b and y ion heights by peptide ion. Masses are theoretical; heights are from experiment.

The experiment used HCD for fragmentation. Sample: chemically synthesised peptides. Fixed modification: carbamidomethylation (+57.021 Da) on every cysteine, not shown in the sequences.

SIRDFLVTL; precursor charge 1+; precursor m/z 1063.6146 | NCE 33
201.123 612 b2
357.224 471 b3
472.251 999 b4
619.320 557 b5
732.404 471 b6
831.472 669 b7
932.520 478 b8

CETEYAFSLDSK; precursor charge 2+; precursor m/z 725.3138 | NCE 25
147.113 85 y1
234.145 216 y2
290.081 737 b2
349.172 171 y3
391.128 296 b3
462.256 124 y4
520.171 221 b4
549.288 301 y5
683.234 99 b5
696.356 449 y6
754.271 125 b6
767.393 599 y7
901.340 42 b7
930.457 682 y8
1059.499 351 y9
1160.547 999 y10
1289.590 42 y11

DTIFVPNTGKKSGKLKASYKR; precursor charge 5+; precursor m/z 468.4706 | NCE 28
175.119 78 y1
217.082 87 b2
330.166 20 b3
449.242 23 b13^3+
466.277 57 y3
477.234 11 b4
484.300 32 y13^3+
517.982 26 y14^3+
537.285 12 b10^2+
553.309 24 y4
555.997 58 y15^3+
569.341 16 y10^2+
572.333 33 b16^3+
588.348 999 y16^3+
601.332 46 b11^2+
621.371 180 y17^3+
624.346 29 y5
633.388 20 y11^2+
670.393 46 y18^3+
725.946 20 y13^2+
752.441 13 y6
776.470 34 y14^2+
833.492 16 y15^2+
882.018 36 y16^2+

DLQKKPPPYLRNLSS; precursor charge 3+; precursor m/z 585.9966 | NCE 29
106.050 308 y1
193.082 260 y2
229.118 401 b2
355.713 187 b6^2+
357.177 182 b3
404.240 388 b7^2+
452.766 64 b8^2+
475.259 86 y8^2+
485.272 47 b4
523.785 364 y9^2+
534.298 88 b9^2+
572.311 999 y10^2+
576.310 172 y5
613.367 230 b5
636.359 282 y11^2+
668.890 33 b11^2+
689.394 338 y6
700.406 334 y12^2+
710.420 65 b6
725.912 45 b12^2+
764.436 360 y13^2+
782.454 160 b13^2+
807.472 28 b7
825.970 171 b14^2+
852.457 326 y7
949.510 684 y8
1046.563 185 y9
1143.616 230 y10

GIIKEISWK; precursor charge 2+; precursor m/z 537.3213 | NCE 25
147.113 333 y1
171.113 220 b2
284.197 162 b3
333.192 136 y2
371.229 23 b7^2+
395.727 155 y6^2+
412.292 38 b4
420.224 150 y3
452.269 999 y7^2+
464.269 7 b8^2+
508.811 37 y8^2+
533.308 186 y4
541.334 113 b5
654.419 125 b6
662.351 397 y5
741.451 125 b7
790.446 528 y6
903.530 330 y7
927.530 151 b8

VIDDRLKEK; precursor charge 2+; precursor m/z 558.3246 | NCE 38
147.113 243 y1
213.160 122 b2
276.155 129 y2
328.187 32 b3
337.221 31 y5^2+
394.735 154 y6^2+
404.250 50 y3
452.248 58 y7^2+
485.272 72 b8^2+
508.790 164 y8^2+
517.334 22 y4
599.315 124 b5
673.436 146 y5
712.399 35 b6
788.462 285 y6
840.494 302 b7
903.489 999 y7
969.536 162 b8
1016.573 371 y8

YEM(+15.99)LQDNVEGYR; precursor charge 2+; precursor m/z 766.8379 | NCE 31
175.119 291 y1
293.113 360 b2
338.182 66 y2
395.204 495 y3
440.149 675 b3
490.725 63 y8^2+
524.246 479 y4
553.233 73 b4
623.315 169 y5
685.306 43 y11^2+
737.358 538 y6
852.385 926 y7
980.443 999 y8
1093.527 746 y9
1240.563 172 y10

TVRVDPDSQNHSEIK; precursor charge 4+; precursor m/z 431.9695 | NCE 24
147.113 126 y1
179.116 27 b3^2+
201.123 113 b2
228.650 11 b4^2+
260.197 247 y2
286.164 329 b5^2+
307.169 28 y5^2+
314.826 6 y8^3+
334.690 30 b6^2+
357.224 65 b3
364.190 31 y6^2+
385.519 541 y10^3+
389.239 11 y3
392.203 59 b7^2+
417.202 5 b11^3+
423.862 23 y11^3+
428.220 46 y7^2+
435.719 10 b8^2+
456.293 89 b4
471.736 461 y8^2+
476.271 97 y4
508.918 702 y13^3+
529.249 338 y9^2+
541.941 555 y14^3+
571.320 567 b5
577.775 999 y10^2+
613.330 55 y5
635.289 32 y11^2+
668.373 8 b6
668.816 7 b12^2+
684.823 8 y12^2+
727.373 70 y6
733.337 31 b13^2+
783.400 21 b7
855.432 13 y7
870.432 4 b8
942.464 32 y8
1057.491 19 y9

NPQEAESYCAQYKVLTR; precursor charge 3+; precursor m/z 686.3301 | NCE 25
175.119 152 y1
212.103 116 b2
340.162 120 b3
469.204 145 b4
488.319 73 y4
540.241 66 b5
569.805 82 y9^2+
651.337 185 y10^2+
694.853 657 y11^2+
759.375 595 y12^2+
794.893 906 y13^2+
859.414 999 y14^2+
923.444 240 y15^2+

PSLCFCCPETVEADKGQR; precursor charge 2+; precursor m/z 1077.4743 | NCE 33
175.119 96 y1
185.092 138 b2
298.176 103 b3
303.178 21 y2
360.199 146 y3
458.207 222 b4
488.294 585 y4
603.321 106 y5
605.275 65 b5
615.310 54 y11^2+
674.358 190 y6
695.325 19 y12^2+
765.306 58 b6
803.401 184 y7
848.875 25 y14^2+
902.469 160 y8
925.336 71 b7
928.890 95 y15^2+
985.432 62 y16^2+
1003.517 170 y9
1028.948 43 y17^2+
1132.559 76 y10
1151.432 21 b9
1229.612 999 y11
1351.548 18 b11
1389.643 354 y12
1549.673 300 y13
1696.742 236 y14
1856.772 69 y15

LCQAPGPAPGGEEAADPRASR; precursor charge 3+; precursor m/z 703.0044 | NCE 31
175.119 20 y1
262.151 5 y2
274.122 217 b2
293.675 281 y5^2+
333.188 15 y3
402.181 187 b3
422.225 8 y8^2+
473.218 127 b4
486.746 7 y9^2+
579.779 3 y11^2+
586.342 878 y5
608.289 11 y12^2+
627.292 8 b6
656.816 214 y13^2+
692.334 20 y14^2+
701.369 5 y6
740.861 110 y15^2+
769.371 116 y16^2+
772.406 4 y7
795.382 9 b8
817.898 999 y17^2+
843.443 9 y8
853.416 126 y18^2+
917.446 47 y19^2+
972.486 9 y9
1158.550 5 y11
1312.624 30 y13